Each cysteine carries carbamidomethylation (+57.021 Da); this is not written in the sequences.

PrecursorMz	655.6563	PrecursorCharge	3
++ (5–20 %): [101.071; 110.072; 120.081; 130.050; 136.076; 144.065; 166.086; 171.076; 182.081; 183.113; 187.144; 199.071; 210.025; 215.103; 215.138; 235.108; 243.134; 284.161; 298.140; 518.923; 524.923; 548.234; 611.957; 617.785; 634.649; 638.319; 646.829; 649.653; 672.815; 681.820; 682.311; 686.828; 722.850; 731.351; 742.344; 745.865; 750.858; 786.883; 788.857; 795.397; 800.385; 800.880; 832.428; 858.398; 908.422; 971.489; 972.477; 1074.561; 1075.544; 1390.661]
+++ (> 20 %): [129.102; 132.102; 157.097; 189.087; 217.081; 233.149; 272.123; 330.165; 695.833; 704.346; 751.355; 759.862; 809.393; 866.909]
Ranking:
1. GVDFEKRIEGSGDQVDTL | secure
Modifications: none; Elemental formula: C83H133N23O32; Cleavages seen: 11 of 17; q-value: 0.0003; From protein: Dynamin-2 (DNM2, P50570); Protein positions: 337-354
What each peak is: 101.07 is immonium Q; 120.08 is immonium F; 129.10 is a2; 132.10 is y1; 157.10 is b2; 189.09 is internal-DT-28; 199.07 is internal-DT-18; 215.10 is internal-VD; 215.14 is y2-18; 217.08 is internal-DT; 233.15 is y2; 243.13 is internal-IE; 272.12 is b3; 330.17 is y3-18; 548.23 is b5; 638.32 is b12(2+); 649.65 is precursor-18(3+); 686.83 is b13-18(2+); 695.83 is b13(2+); 750.86 is b14-18(2+); 751.36 is b14-17(2+); 759.86 is b14(2+); 800.39 is b15-18(2+); 800.88 is b15-17(2+); 809.39 is b15(2+); 832.43 is b7; 858.40 is b16-17(2+); 866.91 is b16(2+); 908.42 is b17-18(2+); 1074.56 is b9; 1390.66 is b13

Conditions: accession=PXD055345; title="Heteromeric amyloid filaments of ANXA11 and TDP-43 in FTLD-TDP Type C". The biological source of the sample is Homo sapiens. The sample: material: prefrontal cortex, sarkosyl-insoluble filament extract; clinical group: FTLD-TDP type C; extract: sarkosyl-insoluble, chymotrypsin digest; fraction: 1. Proteolytic enzyme: chymotrypsin. Run on Q Exactive Plus, fragmented with HCD.